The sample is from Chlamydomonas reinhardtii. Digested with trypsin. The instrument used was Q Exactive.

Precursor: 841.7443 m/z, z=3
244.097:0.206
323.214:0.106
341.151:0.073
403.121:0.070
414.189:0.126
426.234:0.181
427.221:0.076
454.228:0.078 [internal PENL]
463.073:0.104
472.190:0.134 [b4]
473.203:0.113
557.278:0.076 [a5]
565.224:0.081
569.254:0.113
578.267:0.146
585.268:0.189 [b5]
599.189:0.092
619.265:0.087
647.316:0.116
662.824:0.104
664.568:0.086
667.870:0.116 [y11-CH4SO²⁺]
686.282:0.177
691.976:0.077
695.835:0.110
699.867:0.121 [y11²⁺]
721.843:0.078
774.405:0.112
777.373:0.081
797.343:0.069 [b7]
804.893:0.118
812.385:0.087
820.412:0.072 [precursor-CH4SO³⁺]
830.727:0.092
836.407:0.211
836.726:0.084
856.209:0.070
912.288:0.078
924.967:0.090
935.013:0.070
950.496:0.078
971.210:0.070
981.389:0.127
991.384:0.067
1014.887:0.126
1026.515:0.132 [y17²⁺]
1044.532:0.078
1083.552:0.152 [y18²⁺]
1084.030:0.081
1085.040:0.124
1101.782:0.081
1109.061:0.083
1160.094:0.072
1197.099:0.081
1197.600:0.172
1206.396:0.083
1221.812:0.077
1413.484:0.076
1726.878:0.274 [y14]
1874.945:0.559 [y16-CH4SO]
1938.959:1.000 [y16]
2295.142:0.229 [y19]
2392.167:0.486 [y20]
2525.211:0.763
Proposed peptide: MPENLPDAQEPLWDRAPLM(ox)QR - 85%
PTMs: oxidation on M19
Calculated mass: 2522.2046 Da
Precursor error: +2.6 ppm
Backbone bonds with an ion: 7 of 20
Protein match: NADH dehydrogenase [ubiquinone] 1 alpha subcomplex assembly factor 3 (CHLRE_12g496800v5, A0A2K3D3H9)
Taxon: Chlamydomonas reinhardtii
Residues the ladder does not order: P6-D7, A8-E10, P11-R21